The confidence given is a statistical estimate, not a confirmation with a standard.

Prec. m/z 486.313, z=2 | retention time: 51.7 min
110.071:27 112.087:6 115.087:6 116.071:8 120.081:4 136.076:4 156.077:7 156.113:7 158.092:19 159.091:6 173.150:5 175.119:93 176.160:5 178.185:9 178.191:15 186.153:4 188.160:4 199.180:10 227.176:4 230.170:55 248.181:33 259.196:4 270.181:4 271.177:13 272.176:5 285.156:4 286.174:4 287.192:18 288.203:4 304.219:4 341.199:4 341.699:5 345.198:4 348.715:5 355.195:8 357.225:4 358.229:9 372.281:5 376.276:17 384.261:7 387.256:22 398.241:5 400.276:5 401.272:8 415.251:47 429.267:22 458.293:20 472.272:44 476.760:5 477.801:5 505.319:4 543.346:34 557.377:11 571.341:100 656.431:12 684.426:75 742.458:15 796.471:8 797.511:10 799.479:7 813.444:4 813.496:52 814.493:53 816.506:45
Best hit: [+229.1629]-GQGVLIR [0.95]
Bonds covered: 6 of 6 | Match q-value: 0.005
Peak annotations:
175.119 y1 +R
288.203 y2 +I
557.377 y5 +GVL
287.192 b1 +[+229.1629]-G
415.251 b2 +Q
472.272 b3 +G
571.341 b4 +V
684.426 b5 +L
797.511 b6 +I
158.092 y1-NH3
271.177 y2-NH3
384.261 y3-NH3
259.196 a1
387.256 a2
543.346 a4
656.431 a5
477.801 p-NH3 2+
199.180 int LI-CO
227.176 int LI
270.181 int GVL
285.156 int QGV
398.241 int QGVL
112.087 immonium R-NH3
230.170 whole tag

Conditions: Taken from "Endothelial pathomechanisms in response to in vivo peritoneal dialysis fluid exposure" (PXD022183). In terms of species, the sample is from Homo sapiens. The proteins had been digested by trypsin. Acquisition: HCD on Q Exactive.